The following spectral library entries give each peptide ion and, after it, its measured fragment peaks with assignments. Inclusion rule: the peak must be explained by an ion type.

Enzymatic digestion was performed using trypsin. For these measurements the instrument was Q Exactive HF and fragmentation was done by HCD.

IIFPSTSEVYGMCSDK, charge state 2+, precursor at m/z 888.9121
129.102 12 y1-H2O
130.087 3 y1-NH3
136.076 9 imm(Y)
147.113 8 y1
157.097 3 PS-CO internal
167.081 2 PS-H2O internal
185.092 8 PS internal
199.180 71 a2
217.134 9 FP-CO internal
227.175 100 b2
245.129 3 FP internal
268.130 6 PST-H2O internal
286.139 2 PST internal
349.172 3 y3
374.243 2 b3
452.181 8 y4
502.214 3 PSTSE internal
601.281 2 PSTSEV internal
640.244 18 y6
702.294 11 y13++
775.828 10 y14++
803.305 23 y7
902.375 9 y8
1031.416 4 y9
1118.446 10 y10
1219.491 12 y11
1306.531 20 y12
1386.565 2 y13-NH3
1403.581 47 y13
1550.645 15 y14
How sure: 99%